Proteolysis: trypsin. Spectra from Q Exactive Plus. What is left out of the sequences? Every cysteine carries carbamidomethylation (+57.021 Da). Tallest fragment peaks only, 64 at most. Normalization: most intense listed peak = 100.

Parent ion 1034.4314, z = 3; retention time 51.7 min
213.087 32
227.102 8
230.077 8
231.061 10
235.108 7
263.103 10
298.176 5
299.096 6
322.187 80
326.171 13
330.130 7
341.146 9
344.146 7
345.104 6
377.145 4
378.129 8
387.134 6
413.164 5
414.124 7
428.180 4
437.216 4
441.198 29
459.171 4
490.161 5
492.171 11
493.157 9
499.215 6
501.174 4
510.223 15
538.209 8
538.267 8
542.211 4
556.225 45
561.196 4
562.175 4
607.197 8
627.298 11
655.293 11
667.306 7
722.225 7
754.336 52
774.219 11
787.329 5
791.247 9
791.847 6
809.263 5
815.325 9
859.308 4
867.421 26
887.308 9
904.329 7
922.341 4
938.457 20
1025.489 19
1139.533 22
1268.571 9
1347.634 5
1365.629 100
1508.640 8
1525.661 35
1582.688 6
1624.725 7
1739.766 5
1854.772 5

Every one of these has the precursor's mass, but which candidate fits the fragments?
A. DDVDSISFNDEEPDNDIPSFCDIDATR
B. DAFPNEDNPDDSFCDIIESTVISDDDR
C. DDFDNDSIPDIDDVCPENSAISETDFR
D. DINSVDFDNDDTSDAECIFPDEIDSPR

C
Matched b and y ion counts: 3 for A, 0 for B, 22 for C and 1 for D.

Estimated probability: 99%
Assigned peaks: 322.187 y2, 437.216 y3, 538.267 y4, 667.306 y5, 754.336 y6, 867.421 y7, 938.457 y8, 1025.489 y9, 1139.533 y10, 1268.571 y11, 1365.629 y12, 1525.661 y13, 1624.725 y14, 1739.766 y15, 1854.772 y16, 231.061 b2, 378.129 b3, 493.157 b4, 607.197 b5, 722.225 b6, 809.263 b7, 922.341 b8, 1508.640 y13-NH3, 791.247 b7-H2O, 904.329 b8-H2O, 213.087 internal-PD, 227.102 internal-PE, 230.077 internal-DN, 235.108 internal-DF-CO, 263.103 internal-DF, 298.176 internal-SIP, 326.171 internal-IPD, 330.130 internal-DDV, 341.146 internal-PEN, 344.146 internal-DID, 345.104 internal-DND, 377.145 internal-FDN, 387.134 internal-CPE, 428.180 internal-PENS, 441.198 internal-PDID, 459.171 internal-DIDD, 490.161 internal-DDVC, 492.171 internal-DFDN, 499.215 internal-PENSA, 501.174 internal-CPEN, 556.225 internal-PDIDD, 655.293 internal-PDIDDV